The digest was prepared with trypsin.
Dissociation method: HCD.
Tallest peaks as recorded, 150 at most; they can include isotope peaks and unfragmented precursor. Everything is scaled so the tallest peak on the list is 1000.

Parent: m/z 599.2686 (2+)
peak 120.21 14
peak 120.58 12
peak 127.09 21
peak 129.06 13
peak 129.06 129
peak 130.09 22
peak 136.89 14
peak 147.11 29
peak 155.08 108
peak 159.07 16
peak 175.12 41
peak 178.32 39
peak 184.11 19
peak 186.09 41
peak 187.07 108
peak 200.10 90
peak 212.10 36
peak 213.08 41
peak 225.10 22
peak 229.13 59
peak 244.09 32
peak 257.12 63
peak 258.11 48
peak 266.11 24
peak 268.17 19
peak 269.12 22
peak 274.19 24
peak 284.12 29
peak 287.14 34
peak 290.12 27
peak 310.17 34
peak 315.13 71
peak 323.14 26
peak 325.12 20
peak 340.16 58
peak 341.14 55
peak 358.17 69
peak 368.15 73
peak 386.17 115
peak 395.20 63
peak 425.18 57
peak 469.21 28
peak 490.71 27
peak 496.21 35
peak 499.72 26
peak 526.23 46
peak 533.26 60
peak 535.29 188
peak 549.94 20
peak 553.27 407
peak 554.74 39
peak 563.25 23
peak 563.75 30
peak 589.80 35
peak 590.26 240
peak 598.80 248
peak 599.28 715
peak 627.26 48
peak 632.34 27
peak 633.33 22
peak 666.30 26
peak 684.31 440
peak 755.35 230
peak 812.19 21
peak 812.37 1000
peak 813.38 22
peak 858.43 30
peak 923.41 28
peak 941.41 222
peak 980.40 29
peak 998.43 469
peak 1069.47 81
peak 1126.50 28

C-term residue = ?
Arginine, R.

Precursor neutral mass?
1196.523 Da; that is (m/z − 1.00728) times 2.

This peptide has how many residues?
Peptide length = 13 residues.

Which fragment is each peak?
812.37 -> y8+; 998.43 -> y10+; 684.31 -> y6+; 553.27 -> y5+; 590.26 -> prec-H2O++; 755.35 -> y7+; 941.41 -> y9+; 129.06 -> b2+; 386.17 -> b5+; 187.07 -> int GE; 200.10 -> b3+; 1069.47 -> y11+; 368.15 -> b5-H2O+; 315.13 -> int GAGE; 358.17 -> a5+; 257.12 -> b4+; 395.20 -> y3+; 229.13 -> a4+; 425.18 -> b6-H2O+; 627.26 -> b8-H2O+; 258.11 -> int AGE; 526.23 -> y11-H2O++; 186.09 -> int GAG; 175.12 -> y1+; 554.74 -> y12-H2O++; 496.21 -> b7-H2O+; 244.09 -> int GEG; 563.75 -> y12++; 923.41 -> y9-H2O+; 1126.50 -> y12+; 490.71 -> y10-H2O++; 290.12 -> int MGT; 666.30 -> y6-H2O+; 499.72 -> y10++; 813.38 -> y8+ isotope; 159.07 -> int GT

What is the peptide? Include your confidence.
AGAGEGAMGTGYR 99%

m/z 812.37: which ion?
Assignment for m/z 812.37: y8+, i.e. the last 8 residues (GAMGTGYR), charge 1+.

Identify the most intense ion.
The ion at m/z 812.37 is y8+, corresponding to the last 8 residues (GAMGTGYR), charge 1+.

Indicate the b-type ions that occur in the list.
b2, b3, b4 and b5.